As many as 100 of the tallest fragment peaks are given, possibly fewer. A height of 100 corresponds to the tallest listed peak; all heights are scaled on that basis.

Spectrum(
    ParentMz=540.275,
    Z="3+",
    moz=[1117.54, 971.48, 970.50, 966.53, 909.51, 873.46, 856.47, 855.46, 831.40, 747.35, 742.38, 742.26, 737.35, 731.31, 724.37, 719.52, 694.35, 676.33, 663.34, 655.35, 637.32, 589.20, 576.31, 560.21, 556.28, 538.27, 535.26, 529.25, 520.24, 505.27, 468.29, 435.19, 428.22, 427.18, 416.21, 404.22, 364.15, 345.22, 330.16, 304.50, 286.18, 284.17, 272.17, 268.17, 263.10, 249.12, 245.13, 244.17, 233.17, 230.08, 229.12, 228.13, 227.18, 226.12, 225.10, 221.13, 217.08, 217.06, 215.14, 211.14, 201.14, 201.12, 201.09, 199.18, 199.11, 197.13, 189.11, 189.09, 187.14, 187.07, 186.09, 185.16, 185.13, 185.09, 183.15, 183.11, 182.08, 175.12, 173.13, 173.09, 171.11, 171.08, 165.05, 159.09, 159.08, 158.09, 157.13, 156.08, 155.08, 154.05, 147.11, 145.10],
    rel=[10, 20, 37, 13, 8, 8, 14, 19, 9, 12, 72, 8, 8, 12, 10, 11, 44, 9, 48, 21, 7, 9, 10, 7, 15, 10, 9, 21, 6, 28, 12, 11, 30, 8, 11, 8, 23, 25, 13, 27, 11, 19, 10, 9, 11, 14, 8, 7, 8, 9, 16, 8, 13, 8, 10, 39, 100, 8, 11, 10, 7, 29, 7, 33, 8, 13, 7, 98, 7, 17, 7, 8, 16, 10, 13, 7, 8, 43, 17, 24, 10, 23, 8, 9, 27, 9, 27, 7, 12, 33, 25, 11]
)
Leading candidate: SELATFDLSVQGSHK (99%)
Theoretical neutral mass: 1617.7999 Da; Explained intensity: 33%; From protein: Synergin gamma (SYNRG, Q9UMZ2); Residues: 1057-1071
Ion assignments:
217.08 b2
189.09 a2
742.38 y7
970.50 y9
428.22 y4
147.11 y1
364.15 internal-TFD
655.35 y6
284.17 y2
855.46 y8
556.28 y5
330.16 b3
286.18 internal-LAT
435.19 internal-ATFD
1117.54 y10
538.27 y5-18
724.37 y7-18
268.17 internal-LAT-18

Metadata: organism=Homo sapiens. Sample conditions: material: cells; extract: streptavidin pull-down of biotinylated proteins. Digestion enzyme: trypsin. For these measurements the instrument was Q Exactive HF. Multiply charged fragments may be listed at their singly charged m/z, since the data were charge-deconvoluted.